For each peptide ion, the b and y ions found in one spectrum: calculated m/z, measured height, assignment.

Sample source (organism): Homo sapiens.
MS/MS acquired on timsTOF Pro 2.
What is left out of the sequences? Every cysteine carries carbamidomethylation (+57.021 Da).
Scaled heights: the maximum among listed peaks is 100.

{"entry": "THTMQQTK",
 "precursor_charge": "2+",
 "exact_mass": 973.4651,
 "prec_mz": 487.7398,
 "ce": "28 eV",
 "mz_values": [504.278,736.366,340.162,239.114,376.219,727.319,471.202,248.160,599.261,828.367,635.318,873.425],
 "intensity_values": [100.0,96.9,87.7,84.6,73.8,72.3,64.6,58.4,53.9,38.5,33.8,15.4],
 "annotation": ["y4","y6","b3","b2","y3","b6","b4","y2","b5","b7","y5","y7"]}

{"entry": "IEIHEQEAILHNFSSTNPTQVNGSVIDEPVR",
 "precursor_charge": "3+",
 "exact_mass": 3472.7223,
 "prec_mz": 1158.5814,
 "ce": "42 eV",
 "mz_values": [714.367,787.902,831.418,1081.529,982.479,755.897,500.283,615.310,1081.030,1063.542,971.516],
 "intensity_values": [100.0,46.0,45.0,44.0,43.0,38.0,31.0,24.0,22.0,21.0,12.0],
 "annotation": ["b12²⁺","b13²⁺","b14²⁺","b19²⁺","b17²⁺","y14²⁺","y4","y5","y20²⁺","b9","y9"]}

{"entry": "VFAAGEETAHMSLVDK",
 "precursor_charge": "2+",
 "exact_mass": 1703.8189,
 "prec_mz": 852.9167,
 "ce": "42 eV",
 "mz_values": [262.140,361.208,474.292,575.282,704.325,900.461,876.410,829.424,318.181,1458.689,247.144,1001.508,561.324,389.218,1130.551,446.240,1259.594,1013.469,692.365],
 "intensity_values": [100.0,89.6,78.2,75.9,66.7,64.4,60.9,56.3,55.2,55.2,52.9,48.3,39.1,37.9,35.6,32.2,26.4,25.3,11.5],
 "annotation": ["y2","y3","y4","b6","b7","y8","b9","y7","b3","y14","b2","y9","y5","b4","y10","b5","y11","b10","y6"]}

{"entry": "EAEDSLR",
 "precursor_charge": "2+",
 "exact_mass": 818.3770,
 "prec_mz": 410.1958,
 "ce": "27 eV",
 "mz_values": [375.235,619.305,490.262,288.203,690.342],
 "intensity_values": [100.0,51.4,49.5,40.4,34.9],
 "annotation": ["y3","y5","y4","y2","y6"]}

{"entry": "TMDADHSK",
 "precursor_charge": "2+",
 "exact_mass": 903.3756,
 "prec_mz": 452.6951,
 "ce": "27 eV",
 "mz_values": [672.295,557.268,486.231,371.204,803.335,348.122],
 "intensity_values": [100.0,36.0,35.1,27.9,27.0,9.9],
 "annotation": ["y6","y5","y4","y3","y7","b3"]}

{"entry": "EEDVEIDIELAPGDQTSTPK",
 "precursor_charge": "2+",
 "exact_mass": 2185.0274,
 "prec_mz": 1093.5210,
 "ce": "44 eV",
 "mz_values": [930.453,602.230,943.425,1072.468,715.314,432.245,345.213,1256.589,533.293,830.341,473.188,833.400,374.119,1001.490,1114.574,1243.616,1185.552],
 "intensity_values": [100.0,77.1,38.9,37.5,36.1,30.6,29.2,27.1,23.6,23.6,22.9,18.8,16.0,16.0,15.3,10.4,6.9],
 "annotation": ["y9","b5","b8","b9","b6","y4","y3","b11","y5","b7","b4","y8","b3","y10","y11","y12","b10"]}

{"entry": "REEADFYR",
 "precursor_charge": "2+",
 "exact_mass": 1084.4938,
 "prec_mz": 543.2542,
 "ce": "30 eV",
 "mz_values": [485.251,415.194,800.357,671.315,601.258,748.326,929.400,486.231,911.389,600.278],
 "intensity_values": [100.0,35.3,34.6,32.3,20.6,20.6,17.7,16.9,16.2,7.4],
 "annotation": ["y3","b3","y6","y5","b5","b6","y7","b4","b7","y4"]}

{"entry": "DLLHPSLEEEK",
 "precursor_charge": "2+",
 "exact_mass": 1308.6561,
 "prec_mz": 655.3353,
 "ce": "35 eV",
 "mz_values": [831.409,479.261,968.468,734.357,1034.515,647.325,905.473,405.198,534.241,229.118,1081.552,342.202,776.430,276.155,1163.558,576.314,663.346,1194.636],
 "intensity_values": [100.0,37.4,8.7,7.2,6.9,6.8,6.7,6.6,6.6,6.0,4.8,4.6,4.2,4.1,2.8,2.2,2.1,0.5],
 "annotation": ["y7","b4","y8","y6","b9","y5","b8","y3","y4","b2","y9","b3","b7","y2","b10","b5","b6","y10"]}

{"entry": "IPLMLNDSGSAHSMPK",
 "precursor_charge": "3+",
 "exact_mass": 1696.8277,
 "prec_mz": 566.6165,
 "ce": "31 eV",
 "mz_values": [744.353,599.297,451.213,244.166,792.879,455.269,379.187,622.290,687.811,375.206,568.353,814.388,565.748,727.842,407.697,757.366,211.144,324.228,618.806,901.420,670.334,1016.447,462.238,1130.490,682.396,797.423,1243.574],
 "intensity_values": [100.0,75.5,73.6,72.7,70.8,64.2,60.4,56.6,54.7,48.1,47.2,38.7,35.8,31.1,28.3,23.6,22.6,22.6,21.7,21.7,19.8,19.8,12.3,11.3,10.4,10.4,10.4],
 "annotation": ["y14²⁺","y5","y9²⁺","y2","y15²⁺","b4","y7²⁺","y12²⁺","y13²⁺","y3","b5","y8","y11²⁺","b14²⁺","y8²⁺","y7","b2","b3","b12²⁺","y9","y6","y10","y4","y11","b6","b7","y12"]}